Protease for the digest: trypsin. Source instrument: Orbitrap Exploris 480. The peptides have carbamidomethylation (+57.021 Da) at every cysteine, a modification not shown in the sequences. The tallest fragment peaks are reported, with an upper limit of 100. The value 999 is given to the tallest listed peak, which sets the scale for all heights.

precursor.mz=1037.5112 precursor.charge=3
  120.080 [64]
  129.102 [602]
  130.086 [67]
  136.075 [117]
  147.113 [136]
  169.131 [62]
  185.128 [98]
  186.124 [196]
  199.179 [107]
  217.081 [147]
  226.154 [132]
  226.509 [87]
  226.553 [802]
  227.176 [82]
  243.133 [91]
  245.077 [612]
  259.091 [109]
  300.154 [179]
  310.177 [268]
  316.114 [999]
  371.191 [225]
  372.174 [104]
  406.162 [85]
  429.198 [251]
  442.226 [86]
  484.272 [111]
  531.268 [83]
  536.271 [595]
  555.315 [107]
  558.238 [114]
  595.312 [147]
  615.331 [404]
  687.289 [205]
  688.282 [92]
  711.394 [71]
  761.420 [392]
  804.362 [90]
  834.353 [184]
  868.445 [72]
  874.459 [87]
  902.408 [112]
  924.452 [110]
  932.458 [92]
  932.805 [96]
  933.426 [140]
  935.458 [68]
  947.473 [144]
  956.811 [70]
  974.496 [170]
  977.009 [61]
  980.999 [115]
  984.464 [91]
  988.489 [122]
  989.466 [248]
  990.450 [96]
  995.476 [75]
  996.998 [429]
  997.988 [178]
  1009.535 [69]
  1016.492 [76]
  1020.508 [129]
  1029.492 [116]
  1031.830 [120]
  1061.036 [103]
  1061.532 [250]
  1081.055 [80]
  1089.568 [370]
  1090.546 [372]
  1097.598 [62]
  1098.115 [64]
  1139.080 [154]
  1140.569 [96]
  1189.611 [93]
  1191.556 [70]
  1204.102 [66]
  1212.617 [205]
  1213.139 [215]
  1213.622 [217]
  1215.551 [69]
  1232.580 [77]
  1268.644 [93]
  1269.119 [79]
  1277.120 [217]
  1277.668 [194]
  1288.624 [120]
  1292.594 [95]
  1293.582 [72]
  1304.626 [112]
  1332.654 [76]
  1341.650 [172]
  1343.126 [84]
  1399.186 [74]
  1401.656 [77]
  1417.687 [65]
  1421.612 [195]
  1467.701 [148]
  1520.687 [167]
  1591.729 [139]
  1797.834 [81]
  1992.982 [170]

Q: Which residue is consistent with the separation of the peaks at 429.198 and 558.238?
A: The match is glutamate (E): gap 129.040, residue mass 129.043.

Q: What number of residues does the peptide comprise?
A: Residue count: 27.

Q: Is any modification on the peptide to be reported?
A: None to report.

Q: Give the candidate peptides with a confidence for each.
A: {"DEALEEFVGKPVSEIYDKNGEPKPEYK": 0.99}

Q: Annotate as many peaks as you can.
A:
- y1, 147.113
- y2, 310.177
- y4, 536.271
- y6, 761.420
- y8, 947.473
- y9, 1061.532
- y9^2, 531.268
- y10, 1189.611
- y10^2, 595.312
- y11, 1304.626
- y12, 1467.701
- y17, 1992.982
- y17^2, 996.998
- y18^2, 1061.036
- y19^2, 1089.568
- y20^2, 1139.080
- y21^2, 1212.617
- y23^2, 1341.650
- b2, 245.077
- b3, 316.114
- b4, 429.198
- b5, 558.238
- b6, 687.289
- b7, 834.353
- b8, 933.426
- b9, 990.450
- y1-18, 129.102
- y1-17, 130.086
- y17-17^2, 988.489
- y19-17^2, 1081.055
- y21-17^2, 1204.102
- y22-17^2, 1268.644
- y23-18^2, 1332.654
- b18-18^2, 1016.492
- b22-17^2, 1215.551
- a2, 217.081
- parent-17^3, 1031.830
- internal AL, 185.128
- internal GK, 186.124
- internal KP, 226.154
- internal LE, 243.133
- internal EE, 259.091
- internal LEE, 372.174
- internal EEF, 406.162
- immonium F, 120.080
- immonium Y, 136.075

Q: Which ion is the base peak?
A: Peak m/z 316.114 -> b3: the first 3 residues (DEA), charge 1+.

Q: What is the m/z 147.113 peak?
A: Peak at m/z 147.113, assigned y1: the last residue (K), charge 1+.

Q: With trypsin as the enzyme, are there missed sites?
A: The enzyme failed to cut after K18, giving a count of 1.